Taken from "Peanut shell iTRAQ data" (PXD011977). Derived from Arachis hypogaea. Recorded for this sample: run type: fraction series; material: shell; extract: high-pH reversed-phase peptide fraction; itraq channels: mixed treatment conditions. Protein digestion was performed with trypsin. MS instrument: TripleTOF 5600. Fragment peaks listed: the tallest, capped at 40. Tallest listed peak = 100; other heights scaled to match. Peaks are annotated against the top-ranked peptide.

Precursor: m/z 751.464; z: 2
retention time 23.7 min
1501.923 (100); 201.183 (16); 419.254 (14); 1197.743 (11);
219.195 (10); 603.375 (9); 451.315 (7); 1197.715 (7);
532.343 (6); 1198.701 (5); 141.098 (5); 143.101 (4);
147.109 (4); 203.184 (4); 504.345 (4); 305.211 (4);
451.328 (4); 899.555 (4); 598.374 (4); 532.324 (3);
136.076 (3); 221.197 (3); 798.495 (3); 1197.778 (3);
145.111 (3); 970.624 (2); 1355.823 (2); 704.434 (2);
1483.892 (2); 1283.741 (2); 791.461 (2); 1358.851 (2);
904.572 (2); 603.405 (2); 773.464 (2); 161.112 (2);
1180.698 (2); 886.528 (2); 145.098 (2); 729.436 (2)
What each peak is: [(305.211, "cleaved tag"), (419.254, "b(1)"), (451.315, "y(1)"), (504.345, "a(2)"), (532.343, "b(2)"), (603.375, "b(3)"), (704.434, "b(4)"), (791.461, "b(5)"), (798.495, "y(4)"), (886.528, "b(6)-H2O"), (899.555, "y(5)"), (1501.923, "parent")]
Candidate: [iTRAQ8plex]-NLATSLFK[iTRAQ8plex], 99%
Mods: an iTRAQ 8-plex tag on the N-terminus and an iTRAQ 8-plex tag on K8 | Chemical formula: C55[13C]14H116N16[15N]2O18 | Share of listed intensity explained: 58% | Measured neutral mass: 1500.913 Da